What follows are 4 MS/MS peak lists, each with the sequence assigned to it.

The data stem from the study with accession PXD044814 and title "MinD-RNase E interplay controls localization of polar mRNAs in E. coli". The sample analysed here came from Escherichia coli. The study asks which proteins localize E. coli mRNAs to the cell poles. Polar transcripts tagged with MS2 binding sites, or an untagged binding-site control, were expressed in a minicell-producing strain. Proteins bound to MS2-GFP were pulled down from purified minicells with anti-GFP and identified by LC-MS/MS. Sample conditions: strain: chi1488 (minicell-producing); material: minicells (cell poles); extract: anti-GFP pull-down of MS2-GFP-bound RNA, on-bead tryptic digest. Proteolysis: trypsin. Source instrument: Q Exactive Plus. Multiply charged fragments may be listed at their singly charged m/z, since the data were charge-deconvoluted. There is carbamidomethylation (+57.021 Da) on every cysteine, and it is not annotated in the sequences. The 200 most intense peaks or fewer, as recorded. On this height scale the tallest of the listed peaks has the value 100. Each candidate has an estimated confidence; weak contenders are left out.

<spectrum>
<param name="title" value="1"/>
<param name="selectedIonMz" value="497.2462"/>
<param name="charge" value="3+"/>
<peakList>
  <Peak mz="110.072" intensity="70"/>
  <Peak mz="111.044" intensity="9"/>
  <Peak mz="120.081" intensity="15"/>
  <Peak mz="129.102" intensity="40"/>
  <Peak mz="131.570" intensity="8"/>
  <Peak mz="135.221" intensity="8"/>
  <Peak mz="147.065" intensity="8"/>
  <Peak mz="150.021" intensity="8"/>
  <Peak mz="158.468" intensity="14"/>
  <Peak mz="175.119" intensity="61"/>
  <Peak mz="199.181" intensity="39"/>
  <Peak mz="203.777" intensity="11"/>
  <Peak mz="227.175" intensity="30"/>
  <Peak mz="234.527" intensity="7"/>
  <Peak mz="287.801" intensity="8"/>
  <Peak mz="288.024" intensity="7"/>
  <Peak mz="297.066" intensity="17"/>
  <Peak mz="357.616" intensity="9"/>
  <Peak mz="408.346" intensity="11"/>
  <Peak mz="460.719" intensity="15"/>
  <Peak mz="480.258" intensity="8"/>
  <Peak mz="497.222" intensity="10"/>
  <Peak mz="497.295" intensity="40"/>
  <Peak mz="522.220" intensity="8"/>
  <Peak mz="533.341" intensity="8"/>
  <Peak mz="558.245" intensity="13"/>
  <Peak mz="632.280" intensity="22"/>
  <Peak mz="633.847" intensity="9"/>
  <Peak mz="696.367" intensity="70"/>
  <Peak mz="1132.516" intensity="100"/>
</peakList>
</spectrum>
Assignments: y1 = 175.12 | a2 = 199.18 | b2 = 227.18 | y7²⁺ = 460.72 | y9-NH3²⁺ = 558.25 | y10²⁺ = 632.28 | y9 = 1132.52
Rank 1: LLMPDNMSQERR (0.90)
Modifications: none; Chemical formula: C60H104N20O20S2; Theoretical neutral mass: 1488.7177 Da

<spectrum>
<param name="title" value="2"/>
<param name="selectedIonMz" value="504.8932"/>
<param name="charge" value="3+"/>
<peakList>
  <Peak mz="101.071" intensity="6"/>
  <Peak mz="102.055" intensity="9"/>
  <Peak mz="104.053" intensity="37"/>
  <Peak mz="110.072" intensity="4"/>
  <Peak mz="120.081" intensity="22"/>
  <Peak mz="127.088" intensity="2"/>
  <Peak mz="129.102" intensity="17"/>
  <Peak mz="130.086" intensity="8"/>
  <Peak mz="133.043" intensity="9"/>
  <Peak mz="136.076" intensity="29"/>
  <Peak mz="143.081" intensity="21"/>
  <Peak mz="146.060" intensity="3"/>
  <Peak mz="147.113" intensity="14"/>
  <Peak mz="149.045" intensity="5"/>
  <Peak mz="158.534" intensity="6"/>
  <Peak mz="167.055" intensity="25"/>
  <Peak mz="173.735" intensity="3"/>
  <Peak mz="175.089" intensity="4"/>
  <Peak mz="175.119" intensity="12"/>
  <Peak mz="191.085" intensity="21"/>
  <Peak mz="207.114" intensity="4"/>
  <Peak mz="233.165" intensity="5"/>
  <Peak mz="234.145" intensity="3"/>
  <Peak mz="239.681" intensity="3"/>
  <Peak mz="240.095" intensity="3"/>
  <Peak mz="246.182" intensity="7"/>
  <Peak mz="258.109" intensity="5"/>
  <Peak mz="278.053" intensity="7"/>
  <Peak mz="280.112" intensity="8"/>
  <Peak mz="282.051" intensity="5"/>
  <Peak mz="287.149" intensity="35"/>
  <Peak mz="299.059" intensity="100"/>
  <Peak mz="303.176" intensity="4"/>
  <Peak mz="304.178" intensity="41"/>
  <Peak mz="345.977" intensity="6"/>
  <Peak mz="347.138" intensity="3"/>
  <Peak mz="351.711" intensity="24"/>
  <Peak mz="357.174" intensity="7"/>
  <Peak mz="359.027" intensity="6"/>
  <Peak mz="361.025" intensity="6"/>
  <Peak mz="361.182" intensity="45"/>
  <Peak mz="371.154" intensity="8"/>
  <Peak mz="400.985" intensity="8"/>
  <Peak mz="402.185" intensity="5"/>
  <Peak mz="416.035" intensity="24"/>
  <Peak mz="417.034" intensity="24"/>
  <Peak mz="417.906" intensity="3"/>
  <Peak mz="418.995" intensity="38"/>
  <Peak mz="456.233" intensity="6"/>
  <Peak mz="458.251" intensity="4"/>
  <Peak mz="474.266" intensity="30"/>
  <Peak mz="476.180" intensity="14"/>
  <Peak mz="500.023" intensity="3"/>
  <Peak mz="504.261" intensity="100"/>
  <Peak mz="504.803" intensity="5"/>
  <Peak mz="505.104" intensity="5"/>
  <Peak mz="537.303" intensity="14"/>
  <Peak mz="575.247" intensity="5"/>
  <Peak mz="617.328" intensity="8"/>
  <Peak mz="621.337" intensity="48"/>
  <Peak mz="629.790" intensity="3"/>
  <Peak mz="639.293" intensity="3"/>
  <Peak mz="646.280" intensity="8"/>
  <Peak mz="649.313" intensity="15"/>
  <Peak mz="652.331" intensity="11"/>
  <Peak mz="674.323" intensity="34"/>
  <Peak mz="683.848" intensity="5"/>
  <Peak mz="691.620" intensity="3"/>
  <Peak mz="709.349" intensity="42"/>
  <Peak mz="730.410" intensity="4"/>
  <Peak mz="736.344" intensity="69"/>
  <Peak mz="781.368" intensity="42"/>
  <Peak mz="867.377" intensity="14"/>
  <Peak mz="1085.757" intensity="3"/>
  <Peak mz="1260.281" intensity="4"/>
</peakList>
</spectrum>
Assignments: imm(Q) = 101.07 | imm(E) = 102.06 | imm(M) = 104.05 | y1-H2O = 129.10 | y1-NH3 = 130.09 | y1 = 147.11 | a2 = 191.09 | y2 = 234.15 | b3 = 347.14 | b4 = 476.18 | b5 = 575.25 | y12-NH3²⁺ = 639.29 | b6 = 646.28 | y6 = 649.31 | y7 = 736.34 | y8 = 867.38
Rank 1: SMQEVAMSSQEASK (0.99)
Modifications: none; Chemical formula: C59H101N17O25S2; Theoretical neutral mass: 1511.6596 Da

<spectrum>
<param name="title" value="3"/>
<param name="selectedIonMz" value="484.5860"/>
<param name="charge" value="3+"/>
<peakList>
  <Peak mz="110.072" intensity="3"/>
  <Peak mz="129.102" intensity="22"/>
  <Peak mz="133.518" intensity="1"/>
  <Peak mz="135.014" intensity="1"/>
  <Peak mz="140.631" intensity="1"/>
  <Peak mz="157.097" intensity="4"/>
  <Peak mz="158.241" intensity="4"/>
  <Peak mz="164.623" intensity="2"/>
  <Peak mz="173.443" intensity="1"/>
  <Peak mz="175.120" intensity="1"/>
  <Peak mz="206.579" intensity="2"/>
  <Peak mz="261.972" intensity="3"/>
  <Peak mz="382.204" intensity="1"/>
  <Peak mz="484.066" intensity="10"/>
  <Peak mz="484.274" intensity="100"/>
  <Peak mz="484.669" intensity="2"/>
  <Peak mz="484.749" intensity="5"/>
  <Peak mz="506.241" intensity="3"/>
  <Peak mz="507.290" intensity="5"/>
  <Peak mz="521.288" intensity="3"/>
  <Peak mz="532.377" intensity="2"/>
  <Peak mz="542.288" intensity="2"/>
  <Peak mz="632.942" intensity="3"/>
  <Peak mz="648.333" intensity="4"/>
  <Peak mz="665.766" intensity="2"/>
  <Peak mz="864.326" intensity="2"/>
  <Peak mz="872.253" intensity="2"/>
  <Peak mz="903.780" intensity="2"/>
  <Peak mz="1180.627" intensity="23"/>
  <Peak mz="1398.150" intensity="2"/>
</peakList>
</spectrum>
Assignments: imm(H) = 110.07 | a2 = 129.10 | b2 = 157.10 | y1 = 175.12 | y4 = 506.24 | y9²⁺ = 542.29 | y11²⁺ = 648.33 | y10 = 1180.63
Rank 1: GVDPALQHKAMER (0.90)
Modifications: none; Chemical formula: C61H102N20O19S; Theoretical neutral mass: 1450.7351 Da

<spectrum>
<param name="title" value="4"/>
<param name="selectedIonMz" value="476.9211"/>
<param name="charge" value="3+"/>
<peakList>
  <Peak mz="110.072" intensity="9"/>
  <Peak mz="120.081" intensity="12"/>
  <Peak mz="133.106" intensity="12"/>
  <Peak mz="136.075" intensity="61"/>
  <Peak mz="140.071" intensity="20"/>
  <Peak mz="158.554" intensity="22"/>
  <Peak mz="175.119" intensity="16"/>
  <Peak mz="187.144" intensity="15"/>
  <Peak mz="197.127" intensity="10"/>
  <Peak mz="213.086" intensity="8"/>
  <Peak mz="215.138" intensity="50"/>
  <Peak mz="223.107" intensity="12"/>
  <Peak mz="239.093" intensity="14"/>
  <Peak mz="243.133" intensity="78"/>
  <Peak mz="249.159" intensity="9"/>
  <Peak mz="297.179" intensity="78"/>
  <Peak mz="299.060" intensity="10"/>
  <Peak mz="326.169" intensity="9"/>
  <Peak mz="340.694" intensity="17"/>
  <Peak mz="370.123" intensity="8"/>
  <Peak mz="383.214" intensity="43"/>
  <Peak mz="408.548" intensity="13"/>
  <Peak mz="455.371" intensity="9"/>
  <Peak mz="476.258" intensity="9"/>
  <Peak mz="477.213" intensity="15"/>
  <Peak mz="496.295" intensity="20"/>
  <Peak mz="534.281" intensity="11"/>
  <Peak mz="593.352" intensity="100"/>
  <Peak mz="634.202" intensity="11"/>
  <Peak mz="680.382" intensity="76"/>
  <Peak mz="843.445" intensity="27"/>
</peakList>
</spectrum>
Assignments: imm(H) = 110.07 | imm(Y) = 136.08 | y1 = 175.12 | int. TL-CO = 187.14 | int. TL-H2O = 197.13 | b2-H2O = 213.09 | int. TL = 215.14 | int. LE = 243.13 | y5²⁺ = 297.18 | b3-H2O = 326.17 | y6²⁺ = 340.69 | y3 = 383.21 | y4 = 496.30 | y9-H2O²⁺ = 534.28 | y5 = 593.35 | y6 = 680.38 | y7 = 843.45
Rank 1: ETLEIYSPLAHR (0.99)
Modifications: none; Chemical formula: C64H101N17O20; Theoretical neutral mass: 1427.7409 Da